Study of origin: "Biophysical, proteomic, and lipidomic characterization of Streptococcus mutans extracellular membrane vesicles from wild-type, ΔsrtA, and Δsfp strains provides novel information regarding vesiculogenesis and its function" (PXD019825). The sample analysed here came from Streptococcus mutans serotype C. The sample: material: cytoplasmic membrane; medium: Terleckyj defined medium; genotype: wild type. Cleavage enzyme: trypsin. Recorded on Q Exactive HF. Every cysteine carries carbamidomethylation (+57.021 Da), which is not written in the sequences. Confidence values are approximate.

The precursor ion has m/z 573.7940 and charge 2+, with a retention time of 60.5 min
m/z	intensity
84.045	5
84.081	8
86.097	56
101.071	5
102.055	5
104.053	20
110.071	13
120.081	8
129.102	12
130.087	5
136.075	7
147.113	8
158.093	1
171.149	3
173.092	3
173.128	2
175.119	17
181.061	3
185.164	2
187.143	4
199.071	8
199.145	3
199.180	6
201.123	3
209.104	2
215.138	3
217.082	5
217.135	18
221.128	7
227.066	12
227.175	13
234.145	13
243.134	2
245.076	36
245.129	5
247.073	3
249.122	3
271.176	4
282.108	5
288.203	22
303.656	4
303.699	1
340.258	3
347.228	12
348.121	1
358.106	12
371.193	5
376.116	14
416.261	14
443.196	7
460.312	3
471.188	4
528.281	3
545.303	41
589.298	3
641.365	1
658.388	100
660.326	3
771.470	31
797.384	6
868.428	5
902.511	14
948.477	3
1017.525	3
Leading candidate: EDMIIEQIR
Confidence: 99%
Next best: none close
Mods: none; Formula: C48H83N13O17S; Bonds covered: 7 of 8; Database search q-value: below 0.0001; Measured neutral mass: 1145.573 Da; Order not shown by the fragments: E1-D2
Fragment ions:
175.119: y(1)
288.203: y(2)
416.261: y(3)
545.303: y(4)
658.388: y(5)
771.470: y(6)
902.511: y(7)
245.076: b(2)
376.116: b(3)
158.093: y(1)-17
271.176: y(2)-17
528.281: y(4)-17
641.365: y(5)-17
227.066: b(2)-18
358.106: b(3)-18
471.188: b(4)-18
102.055: a(1)
217.082: a(2)
348.121: a(3)
199.180: internal-II-28
215.138: internal-IE-28
217.135: internal-MI-28
227.175: internal-II
243.134: internal-IE
245.129: internal-MI
247.073: internal-DM
371.193: internal-IEQ
84.045: Imm-E-18
86.097: Imm-L/I
101.071: Imm-Q
104.053: Imm-M